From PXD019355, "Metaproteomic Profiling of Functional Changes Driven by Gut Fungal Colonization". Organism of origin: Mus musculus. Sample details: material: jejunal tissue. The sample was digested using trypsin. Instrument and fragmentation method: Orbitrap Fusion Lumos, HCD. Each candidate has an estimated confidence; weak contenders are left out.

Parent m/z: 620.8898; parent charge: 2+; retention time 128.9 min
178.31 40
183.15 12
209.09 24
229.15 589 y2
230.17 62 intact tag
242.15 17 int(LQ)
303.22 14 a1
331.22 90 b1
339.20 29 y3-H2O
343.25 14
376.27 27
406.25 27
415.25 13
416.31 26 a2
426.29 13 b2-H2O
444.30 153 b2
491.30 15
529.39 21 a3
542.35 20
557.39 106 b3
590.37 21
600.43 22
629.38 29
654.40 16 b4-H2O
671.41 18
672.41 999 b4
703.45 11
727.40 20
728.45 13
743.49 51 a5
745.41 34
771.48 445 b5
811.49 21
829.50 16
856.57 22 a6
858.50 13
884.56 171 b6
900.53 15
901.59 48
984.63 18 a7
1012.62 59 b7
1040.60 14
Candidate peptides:
1) (+229.16)-TLIDVLQPL, firm, 99%
Modified residues: a TMT 6/10/11-plex tag on the N-terminus; Precursor error: +0.7 ppm; Share of listed intensity explained: 86%; Bond coverage: 7 of 8; Protein match: Tryptophan--tRNA ligase, cytoplasmic (Wars1, P32921); Species: Mus musculus; Observed mass: 1239.765 Da